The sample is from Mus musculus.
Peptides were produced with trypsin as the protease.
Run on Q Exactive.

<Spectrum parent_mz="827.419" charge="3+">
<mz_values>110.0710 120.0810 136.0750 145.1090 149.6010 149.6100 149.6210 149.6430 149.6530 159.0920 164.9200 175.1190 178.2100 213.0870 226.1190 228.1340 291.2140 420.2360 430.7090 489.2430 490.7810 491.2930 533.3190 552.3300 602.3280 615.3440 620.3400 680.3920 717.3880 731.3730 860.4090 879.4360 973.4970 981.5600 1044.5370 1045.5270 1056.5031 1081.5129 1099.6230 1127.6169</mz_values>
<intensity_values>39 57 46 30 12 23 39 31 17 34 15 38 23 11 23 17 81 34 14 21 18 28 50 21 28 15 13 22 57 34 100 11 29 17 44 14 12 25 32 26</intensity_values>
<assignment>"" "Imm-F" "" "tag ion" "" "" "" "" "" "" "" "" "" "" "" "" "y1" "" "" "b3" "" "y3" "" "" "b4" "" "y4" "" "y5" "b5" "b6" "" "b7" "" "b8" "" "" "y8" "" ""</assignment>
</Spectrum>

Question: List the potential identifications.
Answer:
* [+144.1021]-SQELEELALLEGC[+57.0215]FPEAEK[+144.1021] | 0.99

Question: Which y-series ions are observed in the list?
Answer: y1, y3, y4, y5 and y8.

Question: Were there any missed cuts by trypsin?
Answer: None present.

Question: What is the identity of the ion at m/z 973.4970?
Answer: It is b7 at m/z 973.4970: the first 7 residues (SQELEEL), charge 1+.

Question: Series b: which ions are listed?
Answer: b3, b4, b5, b6, b7 and b8.